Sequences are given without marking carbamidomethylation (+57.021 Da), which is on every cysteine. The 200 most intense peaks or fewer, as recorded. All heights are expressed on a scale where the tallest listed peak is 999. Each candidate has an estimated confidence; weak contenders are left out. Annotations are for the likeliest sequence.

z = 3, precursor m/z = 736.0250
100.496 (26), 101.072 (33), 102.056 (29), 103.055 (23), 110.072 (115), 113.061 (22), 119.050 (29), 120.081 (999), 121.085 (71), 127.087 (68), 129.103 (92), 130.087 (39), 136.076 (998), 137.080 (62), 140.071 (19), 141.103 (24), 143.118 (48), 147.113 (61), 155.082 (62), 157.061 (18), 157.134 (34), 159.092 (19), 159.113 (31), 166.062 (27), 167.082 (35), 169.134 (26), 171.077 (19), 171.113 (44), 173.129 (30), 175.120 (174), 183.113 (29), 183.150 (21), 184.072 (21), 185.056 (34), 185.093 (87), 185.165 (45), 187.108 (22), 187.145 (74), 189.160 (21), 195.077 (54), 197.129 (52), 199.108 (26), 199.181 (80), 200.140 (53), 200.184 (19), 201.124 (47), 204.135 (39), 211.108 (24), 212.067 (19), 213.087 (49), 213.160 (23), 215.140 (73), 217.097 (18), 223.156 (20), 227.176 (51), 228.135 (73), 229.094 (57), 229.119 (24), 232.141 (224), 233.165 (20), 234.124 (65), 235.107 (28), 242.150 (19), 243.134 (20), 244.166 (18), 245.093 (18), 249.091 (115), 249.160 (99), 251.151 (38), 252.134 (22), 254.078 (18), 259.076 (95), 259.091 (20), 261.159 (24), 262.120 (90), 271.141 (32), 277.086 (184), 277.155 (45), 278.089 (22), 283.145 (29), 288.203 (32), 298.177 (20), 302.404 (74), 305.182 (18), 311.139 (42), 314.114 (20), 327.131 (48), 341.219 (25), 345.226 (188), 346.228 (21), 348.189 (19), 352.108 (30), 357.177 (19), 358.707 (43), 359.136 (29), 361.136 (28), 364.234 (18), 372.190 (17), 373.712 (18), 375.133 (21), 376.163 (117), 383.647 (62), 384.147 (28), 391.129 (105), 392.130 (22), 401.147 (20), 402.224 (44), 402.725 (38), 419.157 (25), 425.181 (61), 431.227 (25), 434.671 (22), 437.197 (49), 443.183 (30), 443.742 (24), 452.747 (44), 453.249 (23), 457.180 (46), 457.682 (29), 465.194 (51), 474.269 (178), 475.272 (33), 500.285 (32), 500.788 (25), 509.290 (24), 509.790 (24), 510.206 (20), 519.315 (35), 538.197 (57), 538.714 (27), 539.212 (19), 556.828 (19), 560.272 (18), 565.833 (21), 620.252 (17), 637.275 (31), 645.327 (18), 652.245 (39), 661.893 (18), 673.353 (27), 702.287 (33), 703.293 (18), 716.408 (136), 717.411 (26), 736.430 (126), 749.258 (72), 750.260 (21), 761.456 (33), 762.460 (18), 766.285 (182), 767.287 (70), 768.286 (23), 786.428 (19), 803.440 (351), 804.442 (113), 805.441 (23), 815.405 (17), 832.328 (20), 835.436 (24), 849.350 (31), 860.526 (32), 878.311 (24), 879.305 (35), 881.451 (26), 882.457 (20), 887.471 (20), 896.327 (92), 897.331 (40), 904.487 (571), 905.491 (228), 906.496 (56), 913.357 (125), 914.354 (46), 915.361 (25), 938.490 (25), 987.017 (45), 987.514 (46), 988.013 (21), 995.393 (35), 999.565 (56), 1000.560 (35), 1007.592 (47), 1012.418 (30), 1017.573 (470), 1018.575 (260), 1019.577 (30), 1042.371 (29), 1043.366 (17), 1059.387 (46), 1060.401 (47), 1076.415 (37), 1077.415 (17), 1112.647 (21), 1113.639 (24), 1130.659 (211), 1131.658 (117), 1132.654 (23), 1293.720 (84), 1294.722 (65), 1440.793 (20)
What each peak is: Imm-E 102.056, Imm-F 120.081, Imm-F M+1 121.085, Imm-Y 136.076, Imm-Y M+1 137.080, int LG-28 143.118, int LG 171.113, y1 175.120, int LT-28 187.145, int LT-18 197.129, int IL-28 199.181, int IL-28 M+1 200.184, b2-64 213.087, int LT 215.140, int IL 227.176, int NN 229.094, y2 232.141, int NF-28 234.124, int EL 243.134, a2 249.091, int YI-28 249.160, b2-18 259.076, int NF 262.120, b2 277.086, int YI 277.155, b2 M+1 278.089, int FY-28 283.145, int FY 311.139, b3-64 327.131, y3 345.226, y3 M+1 346.228, y5^2+ 358.707, int K[+114.0429]E 372.190, int NFN 376.163, b3 391.129, b3 M+1 392.130, y6^2+ 402.224, y6^2+ M+1 402.725, int NFY 425.181, int TSK[+114.0429] 431.227, y7-18^2+ 443.742, y7^2+ 452.747, y7^2+ M+1 453.249, y4 474.269, y4 M+1 475.272, y8-18^2+ 500.285, y8-18^2+ M+1 500.788, y8^2+ 509.290, y8^2+ M+1 509.790, a4 510.206, b4 538.197, y9-18^2+ 556.828, int TSK[+114.0429]E 560.272, y9^2+ 565.833, b5 652.245, b6-64 702.287, b6-64 M+1 703.293, y5 716.408, y5 M+1 717.411, b6-17 749.258, b6-17 M+1 750.260, b6 766.285, b6 M+1 767.287, b6 M+2 768.286, y6 803.440, y6 M+1 804.442, y6 M+2 805.441, b7-64 849.350, b7-17 896.327, b7-17 M+1 897.331, y7 904.487, y7 M+1 905.491, y7 M+2 906.496, b7 913.357, b7 M+1 914.354, b7 M+2 915.361, y8-18 999.565, y8-18 M+1 1000.560, b8-64 1012.418, y8 1017.573, y8 M+1 1018.575, y8 M+2 1019.577, b8-17 1059.387, b8 1076.415, b8 M+1 1077.415, y9-18 1112.647, y9-17 1113.639, y9 1130.659, y9 M+1 1131.658, y9 M+2 1132.654, y10 1293.720, y10 M+1 1294.722, y11 1440.793
Likeliest peptide: M[+15.9949]ENFNNFYILTSK[+114.0429]ELGR
Match probability: 99%
Mods: oxidation on M1 and a diglycine remnant of ubiquitin on K13; Formula: C97H148N26O31S; Theoretical neutral mass: 2205.0525 Da; Precursor error: +0.3 ppm; Explained intensity: 72%; Cleavages seen: 15 of 16; Protein's organism: Homo sapiens; Precursor neutral mass: 2205.053 Da; Order taken from the database: M1-E2

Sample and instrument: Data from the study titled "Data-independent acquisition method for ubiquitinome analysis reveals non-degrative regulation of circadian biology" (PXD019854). The sample was obtained from Homo sapiens. Lysis in SDC buffer, reduction/alkylation, trypsin/LysC digestion; basic reversed-phase fractionation into 96 fractions concatenated into pools; K-ε-GG antibody diGly enrichment; nanoLC (50 cm C18) on Q Exactive HF-X, DDA Top12 HCD for library. Recorded for this sample: strain: U2OS; material: cells; treatment: MG132 (proteasome inhibitor); dose: 10 µM; time: 4 h; medium: DMEM with 10% fetal bovine serum; extract: diGly (K-ε-GG) antibody enrichment; fraction: pool P1. Digestion: trypsin. The data were collected using HCD fragmentation.